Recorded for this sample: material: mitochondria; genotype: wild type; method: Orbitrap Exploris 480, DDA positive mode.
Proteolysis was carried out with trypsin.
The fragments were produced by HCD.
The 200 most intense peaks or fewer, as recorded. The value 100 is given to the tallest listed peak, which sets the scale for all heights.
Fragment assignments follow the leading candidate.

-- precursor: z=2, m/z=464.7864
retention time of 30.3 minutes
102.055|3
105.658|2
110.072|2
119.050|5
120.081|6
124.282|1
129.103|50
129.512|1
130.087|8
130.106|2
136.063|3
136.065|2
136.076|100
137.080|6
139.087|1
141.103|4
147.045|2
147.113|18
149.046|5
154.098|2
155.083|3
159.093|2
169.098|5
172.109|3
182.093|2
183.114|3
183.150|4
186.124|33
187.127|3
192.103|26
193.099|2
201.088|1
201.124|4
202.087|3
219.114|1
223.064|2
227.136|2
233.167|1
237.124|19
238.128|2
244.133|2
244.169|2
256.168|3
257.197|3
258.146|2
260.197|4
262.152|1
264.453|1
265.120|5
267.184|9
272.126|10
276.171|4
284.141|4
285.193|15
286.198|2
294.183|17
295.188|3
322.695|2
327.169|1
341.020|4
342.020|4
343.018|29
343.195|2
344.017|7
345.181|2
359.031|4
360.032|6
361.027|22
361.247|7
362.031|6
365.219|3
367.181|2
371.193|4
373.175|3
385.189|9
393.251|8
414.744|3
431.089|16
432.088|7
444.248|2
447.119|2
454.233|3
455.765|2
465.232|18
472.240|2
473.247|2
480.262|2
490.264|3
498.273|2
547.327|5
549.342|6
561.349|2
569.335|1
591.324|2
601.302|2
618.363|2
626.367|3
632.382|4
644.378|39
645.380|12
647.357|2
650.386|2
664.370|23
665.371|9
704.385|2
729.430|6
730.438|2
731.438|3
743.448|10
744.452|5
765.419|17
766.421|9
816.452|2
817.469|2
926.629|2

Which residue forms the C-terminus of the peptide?
K, that is, lysine.

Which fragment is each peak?
- y1-H2O, 129.103
- y1-NH3, 130.087
- y1-H2O isotope, 130.106
- y1, 147.113
- imm. W, 159.093
- b2-NH3, 169.098
- b4-NH3 2+, 183.114
- b2, 186.124
- b2 isotope, 187.127
- a3, 257.197
- y2, 260.197
- b3-H2O, 267.184
- b3, 285.193
- b3 isotope, 286.198
- y5 2+, 322.695
- y3, 361.247
- b4-NH3, 365.219
- PWT internal, 385.189
- PWTL internal, 498.273
- y4, 547.327
- y5-H2O, 626.367
- y5, 644.378
- y5 isotope, 645.380
- y6, 743.448
- y6 isotope, 744.452

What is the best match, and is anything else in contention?
GKVPWTLK - 99%

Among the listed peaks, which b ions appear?
b2 and b3.

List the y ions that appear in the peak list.
y1, y2, y3, y4, y5 and y6.

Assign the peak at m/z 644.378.
The m/z 644.378 peak is y5, meaning the last 5 residues (PWTLK), charge 1+.